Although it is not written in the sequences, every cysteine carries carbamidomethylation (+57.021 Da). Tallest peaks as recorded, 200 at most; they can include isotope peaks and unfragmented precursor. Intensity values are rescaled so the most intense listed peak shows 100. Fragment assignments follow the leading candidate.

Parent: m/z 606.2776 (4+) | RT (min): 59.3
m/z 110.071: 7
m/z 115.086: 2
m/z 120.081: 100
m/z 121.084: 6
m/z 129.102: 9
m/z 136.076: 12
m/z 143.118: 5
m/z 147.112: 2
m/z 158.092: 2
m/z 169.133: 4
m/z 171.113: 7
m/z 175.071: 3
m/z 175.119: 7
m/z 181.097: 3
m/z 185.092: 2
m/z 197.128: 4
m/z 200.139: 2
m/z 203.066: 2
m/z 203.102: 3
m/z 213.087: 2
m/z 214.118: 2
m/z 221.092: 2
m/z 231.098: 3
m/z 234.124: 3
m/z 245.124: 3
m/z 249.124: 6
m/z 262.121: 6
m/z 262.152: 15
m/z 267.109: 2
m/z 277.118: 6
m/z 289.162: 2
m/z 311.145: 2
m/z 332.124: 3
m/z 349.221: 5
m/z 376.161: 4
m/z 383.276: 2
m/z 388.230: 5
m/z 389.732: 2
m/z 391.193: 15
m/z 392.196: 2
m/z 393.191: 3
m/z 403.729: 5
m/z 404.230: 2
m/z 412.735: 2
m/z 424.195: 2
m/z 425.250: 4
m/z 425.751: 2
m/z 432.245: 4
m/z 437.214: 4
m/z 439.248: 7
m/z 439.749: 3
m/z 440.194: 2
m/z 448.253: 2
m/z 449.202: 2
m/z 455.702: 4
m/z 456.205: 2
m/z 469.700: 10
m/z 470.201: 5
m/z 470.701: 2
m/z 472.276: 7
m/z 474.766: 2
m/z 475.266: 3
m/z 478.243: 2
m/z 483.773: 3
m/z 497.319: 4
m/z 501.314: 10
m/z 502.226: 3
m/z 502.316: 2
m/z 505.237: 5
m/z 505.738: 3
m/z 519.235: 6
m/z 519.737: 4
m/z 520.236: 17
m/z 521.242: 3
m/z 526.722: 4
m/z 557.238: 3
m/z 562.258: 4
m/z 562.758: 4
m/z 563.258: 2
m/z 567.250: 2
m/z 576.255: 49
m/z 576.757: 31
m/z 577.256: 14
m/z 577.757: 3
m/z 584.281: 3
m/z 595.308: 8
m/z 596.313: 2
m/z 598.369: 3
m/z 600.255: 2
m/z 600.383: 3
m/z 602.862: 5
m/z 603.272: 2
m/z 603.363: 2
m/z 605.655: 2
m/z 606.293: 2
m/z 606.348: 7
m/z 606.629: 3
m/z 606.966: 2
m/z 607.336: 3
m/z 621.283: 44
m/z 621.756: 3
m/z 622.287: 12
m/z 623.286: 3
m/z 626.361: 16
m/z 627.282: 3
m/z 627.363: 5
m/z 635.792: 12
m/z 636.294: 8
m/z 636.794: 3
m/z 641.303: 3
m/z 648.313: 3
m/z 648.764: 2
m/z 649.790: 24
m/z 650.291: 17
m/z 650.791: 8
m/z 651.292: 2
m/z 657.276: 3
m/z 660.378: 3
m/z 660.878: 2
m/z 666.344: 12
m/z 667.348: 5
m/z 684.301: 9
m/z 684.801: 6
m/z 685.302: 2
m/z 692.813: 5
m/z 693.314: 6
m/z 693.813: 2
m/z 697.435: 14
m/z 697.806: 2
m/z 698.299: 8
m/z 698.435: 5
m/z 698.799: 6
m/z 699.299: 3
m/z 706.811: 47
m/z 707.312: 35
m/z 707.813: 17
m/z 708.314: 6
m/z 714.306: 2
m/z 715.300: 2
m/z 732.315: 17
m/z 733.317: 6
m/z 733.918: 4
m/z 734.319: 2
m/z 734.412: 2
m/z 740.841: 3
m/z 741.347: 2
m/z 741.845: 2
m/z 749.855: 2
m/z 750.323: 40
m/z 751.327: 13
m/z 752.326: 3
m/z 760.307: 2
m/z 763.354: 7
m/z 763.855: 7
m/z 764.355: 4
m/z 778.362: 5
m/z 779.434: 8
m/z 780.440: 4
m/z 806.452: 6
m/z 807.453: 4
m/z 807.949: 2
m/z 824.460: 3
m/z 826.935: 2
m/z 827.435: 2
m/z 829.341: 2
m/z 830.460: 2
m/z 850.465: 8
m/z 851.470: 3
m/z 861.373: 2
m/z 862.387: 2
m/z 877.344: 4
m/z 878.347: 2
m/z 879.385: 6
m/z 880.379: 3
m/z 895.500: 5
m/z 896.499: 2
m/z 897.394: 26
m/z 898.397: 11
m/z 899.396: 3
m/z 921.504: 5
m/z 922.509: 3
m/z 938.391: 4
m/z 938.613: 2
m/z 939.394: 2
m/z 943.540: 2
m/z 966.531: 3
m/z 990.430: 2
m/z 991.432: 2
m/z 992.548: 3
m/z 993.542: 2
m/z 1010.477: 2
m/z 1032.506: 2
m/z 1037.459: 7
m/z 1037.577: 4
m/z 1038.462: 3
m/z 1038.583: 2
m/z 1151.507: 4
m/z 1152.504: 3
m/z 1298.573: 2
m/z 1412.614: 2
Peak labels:
  175.119 y1
  262.152 y2
  391.193 y3
  520.236 y4
  621.283 y5
  311.145 y5 2+
  750.323 y6
  897.394 y7
  449.202 y7 2+
  1010.477 y8
  693.314 y11 2+
  171.113 b2
  437.214 b4
  584.281 b5
  641.303 b6
  778.362 b7
  938.391 b8
  469.700 b8 2+
  1037.459 b9
  519.235 b9 2+
  1151.507 b10
  576.255 b10 2+
  1298.573 b11
  649.790 b11 2+
  1412.614 b12
  706.811 b12 2+
  763.354 b13 2+
  158.092 y1-NH3
  245.124 y2-NH3
  502.226 y4-H2O
  603.272 y5-H2O
  732.315 y6-H2O
  879.385 y7-H2O
  440.194 y7-H2O 2+
  567.250 b10-H2O 2+
  697.806 b12-H2O 2+
  698.299 b12-NH3 2+
  143.118 a2
  203.102 ET-CO internal
  213.087 ET-H2O internal
  214.118 VN internal
  231.098 ET internal
  249.124 FE-CO internal
  267.109 EH internal
  277.118 FE internal
  376.161 NFN internal
  110.071 H immonium
  120.081 F immonium
  121.084 F immonium 13C
  392.196 y3 13C
  470.201 b8 2+ 13C
  470.701 b8 2+ 13C2
  519.737 b9 2+ 13C
  521.242 y4 13C
  576.757 b10 2+ 13C
  577.256 b10 2+ 13C2
  577.757 b10 2+ 13C3
  622.287 y5 13C
  623.286 y5 13C2
  650.291 b11 2+ 13C
  650.791 b11 2+ 13C2
  651.292 b11 2+ 13C3
  693.813 y11 2+ 13C
  698.799 b12-NH3 2+ 13C
  699.299 b12-NH3 2+ 13C2
  707.312 b12 2+ 13C
  707.813 b12 2+ 13C2
  708.314 b12 2+ 13C3
  733.317 y6-H2O 13C
  734.319 y6-H2O 13C2
  751.327 y6 13C
  752.326 y6 13C2
  763.855 b13 2+ 13C
  764.355 b13 2+ 13C2
  898.397 y7 13C
  899.396 y7 13C2
  939.394 b8 13C
  1038.462 b9 13C
  1152.504 b10 13C
Peptide: VAEHFGHCVNFNIFETEESR
Confidence: near certain, 99%
Other candidates: none
Modified residues: only the fixed ones; Elemental formula: C106H152N30O34S; Theoretical neutral mass: 2421.0808 Da; Mass error: +0.2 ppm; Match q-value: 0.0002; Precursor neutral mass: 2421.081 Da; Stretches of unproven order: V1-A2, E3-H4
Another precursor seems to contribute: RIINEPTAAALAYGLDK (3+, m/z 606.00): y1 147.112, b3 383.276, y4 432.245, b4 497.319, y5 595.308, b5 626.361, y6 666.344, y7 779.434, b7 824.460, y8 850.465, b8 895.500, y9 921.504, b9 966.531, b10 1037.577

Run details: Digestion was done with trypsin. Note that the data were acquired on Orbitrap Exploris 480 with HCD fragmentation.